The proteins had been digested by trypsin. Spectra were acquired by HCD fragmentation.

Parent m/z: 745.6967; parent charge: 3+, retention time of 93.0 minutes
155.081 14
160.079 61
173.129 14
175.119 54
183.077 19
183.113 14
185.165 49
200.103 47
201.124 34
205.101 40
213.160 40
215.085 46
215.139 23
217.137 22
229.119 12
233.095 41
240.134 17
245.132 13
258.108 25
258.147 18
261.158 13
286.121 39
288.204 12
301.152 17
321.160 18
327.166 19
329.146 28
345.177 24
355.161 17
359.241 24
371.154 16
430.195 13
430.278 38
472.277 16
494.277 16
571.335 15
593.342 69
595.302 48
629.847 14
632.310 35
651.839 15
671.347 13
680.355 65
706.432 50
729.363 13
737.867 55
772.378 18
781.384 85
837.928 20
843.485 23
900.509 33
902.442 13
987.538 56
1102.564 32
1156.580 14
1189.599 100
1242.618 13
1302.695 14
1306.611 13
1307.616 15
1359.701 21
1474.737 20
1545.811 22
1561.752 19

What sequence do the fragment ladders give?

The neutral mass calculated from the precursor m/z 745.6967 and charge 3+ is 2234.068 Da.

The y series is read from the C-terminus and starts from water plus a proton (19.018):
y1 175.119: +156.101 = R
y2 288.204: +113.085 = L/I
y3 359.241: +71.037 = A
y4 430.278: +71.037 = A
y5 593.342: +163.064 = Y
y6 706.432: +113.090 = L/I
y7 843.485: +137.053 = H
y8 900.509: +57.024 = G
y9 987.538: +87.029 = S
y10 1102.564: +115.026 = D
y11 1189.599: +87.035 = S
y13 1359.701: +170.102 = possibly A + V, or G + L/I (order not shown)
y14 1474.737: +115.036 = possibly D
y15 1561.752: +87.015 = S
Step from the final y ion to the whole peptide (MH+): 673.32 = a gap that this step does not resolve

What the steps support is [gap 673.32]S[gap 115.036][gap 170.102]SDSGHLYAALR; they leave the rest open. Each L may be isoleucine.

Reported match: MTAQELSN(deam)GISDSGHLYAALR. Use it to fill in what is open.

673.32 = MTAQEL (calculated 673.311)
115.036 = N(deam) (calculated 115.027)
170.102 = GI (calculated 170.106)
The whole peptide comes to 2234.064 Da, against 2234.068 measured.

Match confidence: almost certain
Labelled peaks: [(175.12, "y1"), (288.20, "y2"), (359.24, "y3"), (430.28, "y4"), (593.34, "y5"), (706.43, "y6"), (843.49, "y7"), (900.51, "y8"), (987.54, "y9"), (494.28, "y9(2+)"), (1102.56, "y10"), (1189.60, "y11"), (595.30, "y11(2+)"), (651.84, "y12(2+)"), (1359.70, "y13"), (680.36, "y13(2+)"), (1474.74, "y14"), (737.87, "y14(2+)"), (1561.75, "y15"), (781.38, "y15(2+)"), (837.93, "y16(2+)"), (902.44, "y17(2+)"), (233.10, "b2"), (671.35, "y13-18(2+)"), (729.36, "y14-17(2+)"), (772.38, "y15-18(2+)"), (215.09, "b2-18"), (286.12, "b3-18"), (205.10, "a2"), (173.13, "internal LS-28"), (183.11, "internal LS-18"), (200.10, "internal AQ"), (201.12, "internal LS"), (240.13, "internal GIS-18"), (258.11, "internal QE"), (258.15, "internal GIS"), (301.15, "internal TAQ"), (329.15, "internal AQE"), (430.20, "internal TAQE")]